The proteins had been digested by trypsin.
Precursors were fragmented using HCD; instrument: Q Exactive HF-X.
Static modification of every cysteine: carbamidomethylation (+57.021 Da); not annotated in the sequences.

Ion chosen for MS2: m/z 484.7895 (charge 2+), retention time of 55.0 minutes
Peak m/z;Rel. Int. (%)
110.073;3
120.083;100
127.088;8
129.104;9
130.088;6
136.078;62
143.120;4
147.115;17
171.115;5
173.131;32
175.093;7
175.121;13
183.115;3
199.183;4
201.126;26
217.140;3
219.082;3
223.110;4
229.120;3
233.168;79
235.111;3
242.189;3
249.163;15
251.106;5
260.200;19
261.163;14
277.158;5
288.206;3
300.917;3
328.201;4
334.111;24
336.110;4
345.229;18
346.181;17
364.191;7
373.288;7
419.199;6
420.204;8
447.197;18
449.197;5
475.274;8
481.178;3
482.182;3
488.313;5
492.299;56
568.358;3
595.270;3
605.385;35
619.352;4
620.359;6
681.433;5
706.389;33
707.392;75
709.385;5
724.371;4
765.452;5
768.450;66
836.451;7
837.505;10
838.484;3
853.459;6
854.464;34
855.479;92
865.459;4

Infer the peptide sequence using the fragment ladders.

From precursor m/z 484.7895 and charge 2+, the neutral mass comes to 967.564 Da.

y series, C-terminal end first, starting from the mass of water plus a proton (19.018):
y1 175.121: +156.103 = R
y2 288.206: +113.085 = L/I
y3 345.229: +57.023 = G
y4 492.299: +147.070 = F
y5 605.385: +113.086 = L/I
y6 768.450: +163.065 = Y
y7 855.479: +87.029 = S
From the final y ion to the whole peptide (MH+): 113.09 = L/I

b series, read from the N-terminus, beginning at a proton (1.007):
b2 201.126: +200.119 = possibly L/I + S, or T + V (order not shown)
b3 364.191: +163.065 = Y

Match = ISYLFGIR, mass (calc.) = 967.549 Da. The masses do not tell L from I, so that choice is not read from the ladders.

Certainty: 99%
Fragment assignments: 175.121 = y1, 288.206 = y2, 345.229 = y3, 492.299 = y4, 605.385 = y5, 768.450 = y6, 855.479 = y7, 201.126 = b2, 364.191 = b3, 328.201 = y3-NH3, 475.274 = y4-NH3, 183.115 = b2-H2O, 346.181 = b3-H2O, 173.131 = a2, 143.120 = internal GI-CO, 171.115 = internal GI, 223.110 = internal SY-CO, 249.163 = internal YL-CO, 251.106 = internal SY, 277.158 = internal YL, 120.083 = immonium F, 136.078 = immonium Y
Likely interfering peptide: LFSMDIIK, 2+, precursor 483.78. Ions: 147.115 = y1, 260.200 = y2, 261.163 = b2, 373.288 = y3, 488.313 = y4, 619.352 = y5, 706.389 = y6, 853.459 = y7